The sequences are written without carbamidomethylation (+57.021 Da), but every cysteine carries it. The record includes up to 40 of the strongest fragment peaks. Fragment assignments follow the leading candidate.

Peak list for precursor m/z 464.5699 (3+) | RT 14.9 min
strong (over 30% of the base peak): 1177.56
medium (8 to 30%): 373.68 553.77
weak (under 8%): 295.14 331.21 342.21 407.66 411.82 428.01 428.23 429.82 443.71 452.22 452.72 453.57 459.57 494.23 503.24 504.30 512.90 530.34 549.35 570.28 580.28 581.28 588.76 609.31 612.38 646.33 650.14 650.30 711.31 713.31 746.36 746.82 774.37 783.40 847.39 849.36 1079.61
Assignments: {"331.21": "y3", "609.31": "y5", "746.36": "y6", "373.68": "y6²⁺", "847.39": "y7", "503.24": "y9²⁺", "553.77": "y10²⁺", "1177.56": "y11", "646.33": "b7", "783.40": "b8", "428.23": "y4-H2O", "494.23": "y9-H2O²⁺", "580.28": "y11-H2O²⁺"}
Rank 1: TIATSATHYN[+0.9840]GVR, 0.95
Mass error: +2.7 ppm
Matched intensity: 63%
Precursor neutral mass: 1390.688 Da
Order not fixed by the main ion series: T1-I2, S5-A6, Y9-N10, G11-R13

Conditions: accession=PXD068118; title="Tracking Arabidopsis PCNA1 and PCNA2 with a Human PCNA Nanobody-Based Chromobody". Organism of origin: Arabidopsis thaliana. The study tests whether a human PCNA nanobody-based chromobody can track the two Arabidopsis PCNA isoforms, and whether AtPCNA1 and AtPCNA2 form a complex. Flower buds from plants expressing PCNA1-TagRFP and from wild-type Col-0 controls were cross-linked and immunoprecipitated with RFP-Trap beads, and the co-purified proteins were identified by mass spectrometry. For digestion, trypsin was used. Mass spectrometer: timsTOF Pro 2.